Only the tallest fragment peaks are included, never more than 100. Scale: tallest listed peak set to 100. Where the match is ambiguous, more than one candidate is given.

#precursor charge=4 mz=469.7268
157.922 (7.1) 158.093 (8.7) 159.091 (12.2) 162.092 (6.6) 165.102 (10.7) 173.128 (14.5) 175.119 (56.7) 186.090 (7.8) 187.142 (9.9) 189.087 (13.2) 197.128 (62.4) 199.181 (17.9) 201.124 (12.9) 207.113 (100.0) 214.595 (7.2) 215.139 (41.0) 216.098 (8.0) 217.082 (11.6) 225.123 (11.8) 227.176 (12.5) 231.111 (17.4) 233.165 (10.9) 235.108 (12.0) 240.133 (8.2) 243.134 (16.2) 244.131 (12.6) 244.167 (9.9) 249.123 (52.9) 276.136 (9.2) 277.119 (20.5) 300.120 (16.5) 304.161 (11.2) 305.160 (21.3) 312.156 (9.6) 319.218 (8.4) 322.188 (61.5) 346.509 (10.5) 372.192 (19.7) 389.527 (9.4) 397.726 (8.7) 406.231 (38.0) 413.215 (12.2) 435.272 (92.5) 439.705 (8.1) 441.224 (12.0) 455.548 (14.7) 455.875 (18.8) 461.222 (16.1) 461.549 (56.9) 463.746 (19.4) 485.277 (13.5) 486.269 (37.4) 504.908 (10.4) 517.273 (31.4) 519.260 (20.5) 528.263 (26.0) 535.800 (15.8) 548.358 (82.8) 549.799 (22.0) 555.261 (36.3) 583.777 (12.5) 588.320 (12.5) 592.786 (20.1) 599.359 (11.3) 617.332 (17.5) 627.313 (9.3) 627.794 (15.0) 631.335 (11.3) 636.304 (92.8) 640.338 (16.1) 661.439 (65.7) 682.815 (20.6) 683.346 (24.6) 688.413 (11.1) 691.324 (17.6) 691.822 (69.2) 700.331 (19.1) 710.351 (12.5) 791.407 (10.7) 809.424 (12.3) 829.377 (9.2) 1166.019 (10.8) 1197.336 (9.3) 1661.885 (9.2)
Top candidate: ELSFQSEEDKKNHER
Certainty: 99%
Competing matches: none found
Mods: none; Elemental formula: C78H122N24O30; Share of listed intensity explained: 33%; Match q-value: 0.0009; Order taken from the database: E1-L2, S3-F4
Peak assignments: 636.30 -> y10^2, 691.82 -> y11-17^2, 175.12 -> y1, 215.14 -> a2, 406.23 -> y6^2, 486.27 -> int(DKKN), 555.26 -> y4, 528.26 -> y8^2, 683.35 -> y5, 519.26 -> y8-18^2, 592.79 -> y9^2, 463.75 -> y7^2, 700.33 -> y11^2, 691.32 -> y11-18^2, 243.13 -> b2, 627.79 -> y10-17^2, 583.78 -> y9-18^2, 441.22 -> y3, 225.12 -> b2-18, 304.16 -> y2, 312.16 -> b3-18, 158.09 -> y1-17

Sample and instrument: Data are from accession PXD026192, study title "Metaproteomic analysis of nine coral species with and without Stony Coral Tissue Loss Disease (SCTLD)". Recorded for this sample: organism: Pseudodiploria strigosa; material: coral nubbin (tissue with skeleton). Protease used: trypsin. For these measurements the instrument was Orbitrap Fusion Lumos.